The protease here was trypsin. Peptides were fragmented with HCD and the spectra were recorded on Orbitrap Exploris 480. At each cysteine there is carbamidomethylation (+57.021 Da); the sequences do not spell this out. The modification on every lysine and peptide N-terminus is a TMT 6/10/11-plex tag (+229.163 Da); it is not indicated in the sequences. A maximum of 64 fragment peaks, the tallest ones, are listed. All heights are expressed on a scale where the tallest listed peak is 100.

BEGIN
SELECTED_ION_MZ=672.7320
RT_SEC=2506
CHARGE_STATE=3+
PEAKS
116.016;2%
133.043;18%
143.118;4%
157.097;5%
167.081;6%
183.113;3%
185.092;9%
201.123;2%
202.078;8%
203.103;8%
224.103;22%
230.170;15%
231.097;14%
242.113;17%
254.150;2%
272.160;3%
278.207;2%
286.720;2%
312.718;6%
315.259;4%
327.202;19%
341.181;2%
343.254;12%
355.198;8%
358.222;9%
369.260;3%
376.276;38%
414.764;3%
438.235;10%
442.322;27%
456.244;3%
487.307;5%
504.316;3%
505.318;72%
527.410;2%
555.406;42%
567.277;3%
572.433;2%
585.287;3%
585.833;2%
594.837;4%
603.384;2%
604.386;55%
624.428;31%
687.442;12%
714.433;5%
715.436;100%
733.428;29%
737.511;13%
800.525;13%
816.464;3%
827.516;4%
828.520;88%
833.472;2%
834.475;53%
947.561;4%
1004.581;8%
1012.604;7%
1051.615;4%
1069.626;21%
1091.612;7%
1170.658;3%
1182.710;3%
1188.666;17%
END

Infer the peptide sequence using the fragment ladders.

The 3+ precursor ion, m/z 672.7320, has neutral mass 2015.174 Da.

The y ladder begins at 19.018 (water plus a proton) and is read from the C-terminus:
y1 376.276: +357.258 = K(+229.16)
y2 505.318: +129.042 = E
y3 604.386: +99.068 = V
y4 733.428: +129.042 = E
y5 834.475: +101.047 = T
y6 947.561: +113.086 = L/I
y7 1004.581: +57.020 = G
y8 1091.612: +87.031 = S
y9 1188.666: +97.054 = P
Remaining mass between the last y ion and MH+: 827.52 = an unassigned stretch

The b ions, taken from the N-terminus, build up from a proton (1.007):
b1 343.254: +342.247 = L/I with the terminal +229.16
b2 442.322: +99.068 = V
b3 555.406: +113.084 = L/I
b4 715.436: +160.030 = C(+57.02)
b5 828.520: +113.084 = L/I
b7 1012.604: +184.084 = a gap (could be P + S, in either order)
b8 1069.626: +57.022 = G
b9 1182.710: +113.084 = L/I

Calculated mass 2015.174 Da; matched peptide IVICIPSGITEVEK. The masses do not tell L from I, so that choice is not read from the ladders.

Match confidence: 0.99
Identified fragments: 376.276 (y1), 505.318 (y2), 604.386 (y3), 733.428 (y4), 834.475 (y5), 947.561 (y6), 1004.581 (y7), 1091.612 (y8), 1188.666 (y9), 594.837 (y9++), 343.254 (b1), 442.322 (b2), 555.406 (b3), 715.436 (b4), 828.520 (b5), 1012.604 (b7), 1069.626 (b8), 1182.710 (b9), 487.307 (y2-H2O), 816.464 (y5-H2O), 1170.658 (y9-H2O), 585.833 (y9-H2O++), 1051.615 (b8-H2O), 315.259 (a1), 527.410 (a3), 687.442 (a4), 800.525 (a5), 157.097 (internal PS-CO), 167.081 (internal PS-H2O), 185.092 (internal PS), 203.103 (internal TE-CO), 224.103 (internal PSG-H2O), 231.097 (internal TE), 242.113 (internal PSG), 254.150 (internal GIT-H2O), 272.160 (internal GIT), 355.198 (internal IPSG), 456.244 (internal PSGIT), 585.287 (internal PSGITE), 133.043 (imm(C(cam))), 230.170 (intact tag)